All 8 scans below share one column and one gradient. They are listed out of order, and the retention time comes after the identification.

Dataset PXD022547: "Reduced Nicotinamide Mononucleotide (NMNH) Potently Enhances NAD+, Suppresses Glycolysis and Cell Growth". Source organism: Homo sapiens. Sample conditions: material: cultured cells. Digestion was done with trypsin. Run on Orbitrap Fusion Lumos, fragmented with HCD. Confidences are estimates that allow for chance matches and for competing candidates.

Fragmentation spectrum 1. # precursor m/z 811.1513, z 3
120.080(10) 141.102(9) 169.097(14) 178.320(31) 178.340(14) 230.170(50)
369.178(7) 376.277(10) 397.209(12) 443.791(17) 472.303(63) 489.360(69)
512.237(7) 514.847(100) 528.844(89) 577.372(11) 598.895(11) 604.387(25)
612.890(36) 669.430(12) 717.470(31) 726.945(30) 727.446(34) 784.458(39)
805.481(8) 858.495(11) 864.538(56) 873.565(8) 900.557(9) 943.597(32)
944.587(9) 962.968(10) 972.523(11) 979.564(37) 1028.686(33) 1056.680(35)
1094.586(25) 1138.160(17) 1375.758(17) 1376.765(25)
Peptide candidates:
1) (tmt)-GLK(tmt)EGIPALDN(deam)FLDK(tmt)L, 99%
Matched peaks:
  120.08 imm(F)
  141.10 internal PA-CO
  169.10 internal PA
  230.17 whole tag
  397.21 internal EGIP
  443.79 b4++
  472.30 b5++
  489.36 y2
  512.24 internal PALDN(deam)
  528.84 b6++
  577.37 b7++
  604.39 y3
  612.89 b8++
  669.43 b9++
  717.47 y4
  726.95 b10++
  727.45 b10++ isotope
  784.46 b11++
  805.48 parent-NH3+++
  864.54 y5
  943.60 b5
  979.56 y6
  1028.69 a6
  1056.68 b6
  1094.59 y7
  1375.76 y10
  1376.77 y10 isotope
Eluted at 95.6 min

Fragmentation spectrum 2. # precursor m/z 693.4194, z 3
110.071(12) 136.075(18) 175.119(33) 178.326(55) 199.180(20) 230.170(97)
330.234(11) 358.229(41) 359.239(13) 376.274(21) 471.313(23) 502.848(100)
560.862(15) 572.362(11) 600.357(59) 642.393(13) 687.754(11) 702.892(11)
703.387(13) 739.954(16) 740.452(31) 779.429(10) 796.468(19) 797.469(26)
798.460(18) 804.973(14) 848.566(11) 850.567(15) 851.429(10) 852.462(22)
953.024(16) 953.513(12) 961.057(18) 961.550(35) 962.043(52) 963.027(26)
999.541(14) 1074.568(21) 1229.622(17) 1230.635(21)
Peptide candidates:
1) (tmt)-QLEPVYN(deam)SLAK(tmt)K(tmt), 98%
Matched peaks:
  136.08 imm(Y)
  230.17 whole tag
  330.23 a1
  358.23 b1
  376.27 y1
  471.31 b2
  502.85 y5++
  572.36 a3
  600.36 b3
  739.95 y9++
  1074.57 b7
Eluted at 51.9 min

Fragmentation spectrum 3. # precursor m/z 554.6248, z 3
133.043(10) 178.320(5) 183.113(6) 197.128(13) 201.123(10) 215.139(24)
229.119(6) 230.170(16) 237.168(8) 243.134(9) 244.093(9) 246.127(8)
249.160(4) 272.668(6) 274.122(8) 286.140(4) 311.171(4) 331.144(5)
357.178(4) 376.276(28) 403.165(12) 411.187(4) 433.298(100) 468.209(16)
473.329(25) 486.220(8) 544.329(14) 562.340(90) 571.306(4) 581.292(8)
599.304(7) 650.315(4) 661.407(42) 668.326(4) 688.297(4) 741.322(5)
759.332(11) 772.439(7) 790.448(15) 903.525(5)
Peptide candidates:
1) EIADGLC(cam)LEVEGK(tmt), 99%
Matched peaks:
  133.04 imm(C(cam))
  201.12 internal EV-CO
  215.14 a2
  229.12 internal EV
  230.17 whole tag
  243.13 b2
  244.09 internal ADG
  246.13 internal LC(cam)-CO
  272.67 y3-H2O++
  274.12 internal LC(cam)
  286.14 internal DGL
  331.14 internal GLC(cam)
  357.18 internal IADG
  376.28 y1
  403.17 internal C(cam)LE
  411.19 b4-H2O
  433.30 y2
  468.21 b5-H2O
  486.22 b5
  544.33 y3-H2O
  562.34 y3
  571.31 a6
  581.29 b6-H2O
  599.30 b6
  661.41 y4
  741.32 b7-H2O
  759.33 b7
  772.44 y5-H2O
  790.45 y5
Eluted at 63.7 min

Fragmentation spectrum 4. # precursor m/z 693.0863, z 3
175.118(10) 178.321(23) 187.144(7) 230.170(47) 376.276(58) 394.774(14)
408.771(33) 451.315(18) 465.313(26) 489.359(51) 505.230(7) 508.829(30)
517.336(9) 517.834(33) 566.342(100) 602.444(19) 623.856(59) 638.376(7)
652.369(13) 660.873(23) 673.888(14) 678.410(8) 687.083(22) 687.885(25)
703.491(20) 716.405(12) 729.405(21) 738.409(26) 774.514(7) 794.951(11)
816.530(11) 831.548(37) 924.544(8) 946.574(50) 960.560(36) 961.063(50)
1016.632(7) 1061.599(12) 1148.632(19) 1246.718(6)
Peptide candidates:
1) (tmt)-GK(tmt)ATISN(deam)DGATILK(tmt), 98%
Matched peaks:
  230.17 whole tag
  376.28 y1
  408.77 b4++
  465.31 b5++
  489.36 y2
  508.83 b6++
  566.34 b7++
  602.44 y3
  623.86 b8++
  652.37 b9++
  687.08 parent-H2O+++
  687.89 b10++
  703.49 y4
  729.41 b11-H2O++
  738.41 b11++
  794.95 b12++
  816.53 b4
  831.55 y6
  946.57 y7
  1061.60 y8
  1148.63 y9
Eluted at 50.2 min

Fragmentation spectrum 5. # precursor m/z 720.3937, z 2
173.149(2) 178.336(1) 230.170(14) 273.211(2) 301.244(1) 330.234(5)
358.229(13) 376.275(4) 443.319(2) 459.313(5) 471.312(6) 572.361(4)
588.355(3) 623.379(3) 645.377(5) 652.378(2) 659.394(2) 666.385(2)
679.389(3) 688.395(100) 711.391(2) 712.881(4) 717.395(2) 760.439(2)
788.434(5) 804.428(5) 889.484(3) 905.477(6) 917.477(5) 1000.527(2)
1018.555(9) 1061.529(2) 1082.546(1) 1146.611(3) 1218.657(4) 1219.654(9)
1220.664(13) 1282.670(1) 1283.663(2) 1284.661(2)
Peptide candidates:
1) (tmt)-QLTSEEM(ox)K(tmt), 99%
Matched peaks:
  230.17 whole tag
  330.23 a1
  358.23 b1
  376.28 y1
  443.32 a2
  459.31 y2-CH4SO
  471.31 b2
  572.36 b3
  588.36 y3-CH4SO
  659.39 b4
  688.40 parent-CH4SO++
  711.39 parent-H2O++
  717.40 y4-CH4SO
  760.44 a5
  788.43 b5
  804.43 y5-CH4SO
  889.48 a6
  905.48 y6-CH4SO
  917.48 b6
  1018.56 y7-CH4SO
Eluted at 30.2 min

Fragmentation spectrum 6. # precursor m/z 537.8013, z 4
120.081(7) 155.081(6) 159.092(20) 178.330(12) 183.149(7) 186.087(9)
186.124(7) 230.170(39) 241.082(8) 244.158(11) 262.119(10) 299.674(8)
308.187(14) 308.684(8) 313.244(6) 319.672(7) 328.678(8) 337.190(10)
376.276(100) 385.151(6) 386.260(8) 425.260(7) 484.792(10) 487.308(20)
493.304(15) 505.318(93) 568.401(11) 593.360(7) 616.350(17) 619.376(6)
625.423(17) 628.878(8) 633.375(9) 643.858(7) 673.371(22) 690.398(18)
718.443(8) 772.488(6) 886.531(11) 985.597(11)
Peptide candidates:
1) GPIK(tmt)FNVWDTAGQEK(tmt), 99%
Matched peaks:
  120.08 imm(F)
  155.08 b2
  159.09 imm(W)
  186.09 internal GQ
  230.17 whole tag
  244.16 y2-H2O++
  262.12 internal FN
  308.19 y3-H2O++
  337.19 y4-NH3++
  376.28 y1
  484.79 b7-NH3++
  487.31 y2-H2O
  493.30 b7++
  505.32 y2
  568.40 internal PIK(tmt)
  616.35 y3-NH3
  619.38 internal K(tmt)FN
  625.42 b4
  633.38 y3
  643.86 b9++
  673.37 y4-NH3
  690.40 y4
  718.44 internal K(tmt)FNV
  772.49 b5
  886.53 b6
  985.60 b7
Eluted at 58.3 min

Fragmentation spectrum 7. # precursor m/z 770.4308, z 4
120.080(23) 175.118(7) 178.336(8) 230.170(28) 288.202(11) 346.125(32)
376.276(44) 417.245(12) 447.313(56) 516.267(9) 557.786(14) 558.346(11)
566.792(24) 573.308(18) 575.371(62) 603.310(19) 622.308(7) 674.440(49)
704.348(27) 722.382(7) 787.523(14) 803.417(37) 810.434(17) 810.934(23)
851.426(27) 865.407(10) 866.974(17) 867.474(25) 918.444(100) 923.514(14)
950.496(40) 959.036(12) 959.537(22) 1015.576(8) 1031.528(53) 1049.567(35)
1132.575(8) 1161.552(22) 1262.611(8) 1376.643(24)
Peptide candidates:
1) ALTGHLEEVVLALLK(tmt)TPAQFDADELR, 99%
Matched peaks:
  120.08 imm(F)
  175.12 y1
  230.17 whole tag
  288.20 y2
  417.25 y3
  603.31 y5
  722.38 b7
  810.43 y12++
  810.93 y12++ isotope
  851.43 b8
  865.41 y7
  866.97 y13++
  867.47 y13++ isotope
  923.51 y14++
  950.50 b9
  959.04 y15++
  959.54 y15++ isotope
  1015.58 y16++
  1049.57 b10
  1161.55 y10
  1262.61 y11
Eluted at 104.4 min

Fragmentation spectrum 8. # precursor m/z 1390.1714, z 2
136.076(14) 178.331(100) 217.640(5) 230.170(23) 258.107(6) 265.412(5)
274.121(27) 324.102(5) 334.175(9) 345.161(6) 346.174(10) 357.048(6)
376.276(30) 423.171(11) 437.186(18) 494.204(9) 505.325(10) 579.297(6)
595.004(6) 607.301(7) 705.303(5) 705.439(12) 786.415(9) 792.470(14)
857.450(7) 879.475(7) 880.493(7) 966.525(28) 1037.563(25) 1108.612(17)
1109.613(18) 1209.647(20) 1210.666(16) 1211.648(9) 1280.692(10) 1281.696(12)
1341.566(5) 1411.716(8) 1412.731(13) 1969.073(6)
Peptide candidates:
1) LC(cam)YVALDFEQEMATAASSSSLEK(tmt), 99%
Matched peaks:
  136.08 imm(Y)
  230.17 whole tag
  258.11 internal EQ
  274.12 b2
  324.10 internal C(cam)Y
  334.18 internal YVA
  376.28 y1
  423.17 internal C(cam)YV
  437.19 b3
  494.20 internal C(cam)YVA
  505.33 y2
  579.30 a5
  607.30 b5
  705.44 y4
  792.47 y5
  966.53 y7
  1037.56 y8
  1108.61 y9
  1109.61 y9 isotope
  1209.65 y10
  1280.69 y11
  1281.70 y11 isotope
  1411.72 y12
  1412.73 y12 isotope
Eluted at 93.8 min